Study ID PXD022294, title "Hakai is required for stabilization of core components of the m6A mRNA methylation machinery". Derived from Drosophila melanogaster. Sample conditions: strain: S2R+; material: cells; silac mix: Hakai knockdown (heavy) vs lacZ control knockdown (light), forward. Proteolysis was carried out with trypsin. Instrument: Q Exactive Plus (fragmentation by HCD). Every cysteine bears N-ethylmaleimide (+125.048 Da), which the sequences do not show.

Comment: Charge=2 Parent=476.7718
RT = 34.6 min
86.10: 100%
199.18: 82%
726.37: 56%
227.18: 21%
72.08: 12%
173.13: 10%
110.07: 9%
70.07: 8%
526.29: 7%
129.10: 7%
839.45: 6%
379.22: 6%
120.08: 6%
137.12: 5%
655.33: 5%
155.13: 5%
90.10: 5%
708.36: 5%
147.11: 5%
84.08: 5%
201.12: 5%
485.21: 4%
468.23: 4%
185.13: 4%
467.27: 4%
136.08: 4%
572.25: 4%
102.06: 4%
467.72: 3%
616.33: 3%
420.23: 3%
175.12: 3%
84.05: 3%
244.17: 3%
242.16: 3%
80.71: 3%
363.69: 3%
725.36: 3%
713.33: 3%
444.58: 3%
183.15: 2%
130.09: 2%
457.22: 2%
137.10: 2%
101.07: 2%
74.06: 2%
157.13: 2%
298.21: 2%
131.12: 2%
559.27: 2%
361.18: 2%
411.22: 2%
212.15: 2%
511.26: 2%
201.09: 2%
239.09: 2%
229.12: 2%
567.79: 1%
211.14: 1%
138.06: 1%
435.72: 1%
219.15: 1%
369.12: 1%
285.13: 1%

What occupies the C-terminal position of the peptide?
Lysine (K).

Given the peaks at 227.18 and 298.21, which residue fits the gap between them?
The spacing comes out at 71.03. That corresponds to alanine (A), residue mass 71.04.

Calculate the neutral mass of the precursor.
By the relation M = (m/z − 1.00728) × 2, M is 951.529 Da.

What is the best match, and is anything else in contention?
{"LIAEFHSK(+8)": "99%"}

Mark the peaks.
84.05 → immonium E-H2O
86.10 → immonium L/I
102.06 → immonium E
110.07 → immonium H
120.08 → immonium F
137.12 → y1-H2O
155.13 → y1
157.13 → internal IA-CO
185.13 → internal IA
199.18 → a2
201.09 → internal AE
227.18 → b2
242.16 → y2
285.13 → internal FH
298.21 → b3
363.69 → y6++
379.22 → y3
411.22 → y7-H2O++
420.23 → y7++
485.21 → internal AEFH
526.29 → y4
655.33 → y5
708.36 → y6-H2O
726.37 → y6
839.45 → y7

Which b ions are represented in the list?
b2 and b3.